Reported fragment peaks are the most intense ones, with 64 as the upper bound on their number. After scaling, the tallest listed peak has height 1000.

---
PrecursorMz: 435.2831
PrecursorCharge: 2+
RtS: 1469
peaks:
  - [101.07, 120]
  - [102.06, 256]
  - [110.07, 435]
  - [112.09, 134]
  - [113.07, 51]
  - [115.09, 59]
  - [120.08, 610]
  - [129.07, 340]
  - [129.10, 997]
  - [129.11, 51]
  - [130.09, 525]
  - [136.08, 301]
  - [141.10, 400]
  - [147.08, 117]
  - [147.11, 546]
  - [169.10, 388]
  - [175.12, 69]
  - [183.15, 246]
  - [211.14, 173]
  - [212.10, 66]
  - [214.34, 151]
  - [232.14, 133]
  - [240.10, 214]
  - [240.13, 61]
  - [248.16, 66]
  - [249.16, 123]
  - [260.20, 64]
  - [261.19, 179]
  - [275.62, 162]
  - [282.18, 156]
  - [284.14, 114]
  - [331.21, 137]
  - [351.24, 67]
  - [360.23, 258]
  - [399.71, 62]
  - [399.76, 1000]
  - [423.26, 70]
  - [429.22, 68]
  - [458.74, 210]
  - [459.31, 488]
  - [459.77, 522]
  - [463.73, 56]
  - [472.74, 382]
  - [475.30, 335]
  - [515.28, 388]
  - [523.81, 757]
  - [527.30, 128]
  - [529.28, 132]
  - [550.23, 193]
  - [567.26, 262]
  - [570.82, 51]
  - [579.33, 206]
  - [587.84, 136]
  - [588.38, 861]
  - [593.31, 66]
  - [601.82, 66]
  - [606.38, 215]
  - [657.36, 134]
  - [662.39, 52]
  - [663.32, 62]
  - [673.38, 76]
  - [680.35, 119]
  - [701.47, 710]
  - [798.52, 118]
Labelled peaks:
147.11 y1 +K
248.16 y2 +T
475.30 y4 +AR
588.38 y5 +L
701.47 y6 +L
351.24 y6^2+
798.52 y7 +P
399.76 y7^2+
169.10 b2 +AP
282.18 b3 +L
129.10 y1-18
130.09 y1-17
141.10 a2
112.09 immonium R-17
129.11 immonium R
Rank 1: APLLARTK (0.99)
Modifications: none
Matched intensity: 40%
Backbone bonds with an ion: 6 of 7
From protein: Ankyrin-2 (Ank2, Q8C8R3)
Residues: 323-330

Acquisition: Sample origin: Mus musculus. Conditions of this sample: strain: C57BL/10J; extract: SDS lysate, MED FASP LysC and trypsin digest. Peptides were produced with trypsin as the protease. Spectra were recorded on Q Exactive HF using HCD fragmentation.